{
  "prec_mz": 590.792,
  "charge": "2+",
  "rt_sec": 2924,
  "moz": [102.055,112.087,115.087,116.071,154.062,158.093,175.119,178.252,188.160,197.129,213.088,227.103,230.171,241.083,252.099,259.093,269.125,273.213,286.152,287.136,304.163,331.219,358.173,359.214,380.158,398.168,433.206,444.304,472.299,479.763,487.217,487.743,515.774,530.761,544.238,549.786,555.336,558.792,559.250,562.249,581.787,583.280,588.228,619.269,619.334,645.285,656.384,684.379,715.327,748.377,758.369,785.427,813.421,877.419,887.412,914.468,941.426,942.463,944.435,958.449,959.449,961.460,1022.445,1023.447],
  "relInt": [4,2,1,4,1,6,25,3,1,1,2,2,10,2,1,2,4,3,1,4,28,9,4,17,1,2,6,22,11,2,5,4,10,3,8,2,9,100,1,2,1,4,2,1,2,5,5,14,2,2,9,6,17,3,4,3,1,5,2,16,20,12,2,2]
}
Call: (tmt)-EIM(ox)EEER, probability 0.99
Elemental formula: C45[13C]4H82N11[15N]O19S | Intensity explained: 69% | Bonds covered: 6 of 6 | Protein match: DNA polymerase III subunit alpha (Dhaf_2410, B8FTK4) | Residues: 701-707 | Protein's organism: Desulfitobacterium hafniense | Observed mass: 1179.569 Da
Fragment matches: 558.792 prec-CH4SO++ | 304.163 y2 | 175.119 y1 | 444.304 a2 | 359.214 b1 | 813.421 b5-CH4SO | 684.379 b4-CH4SO | 472.299 b2 | 230.171 intact tag | 758.369 y6-CH4SO | 331.219 a1 | 555.336 b3-CH4SO | 544.238 y4-H2O | 433.206 y3 | 158.093 y1-NH3 | 942.463 b6-CH4SO | 645.285 y5-CH4SO | 287.136 y2-NH3 | 102.055 immonium E | 877.419 b5 | 748.377 b4 | 619.334 b3 | 562.249 y4 | 112.087 immonium R-NH3 | 581.787 prec-H2O++ | 286.152 y2-H2O

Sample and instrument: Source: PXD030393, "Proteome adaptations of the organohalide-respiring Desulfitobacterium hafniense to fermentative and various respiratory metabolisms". The biological source of the sample is Desulfitobacterium hafniense DCB-2. Conditions of this sample: strain: DCB-2; material: cells; extract: OFF-Gel peptide fraction; fraction: 01. Enzyme used for proteolysis: trypsin. Spectra were recorded on Orbitrap Fusion Lumos using HCD fragmentation.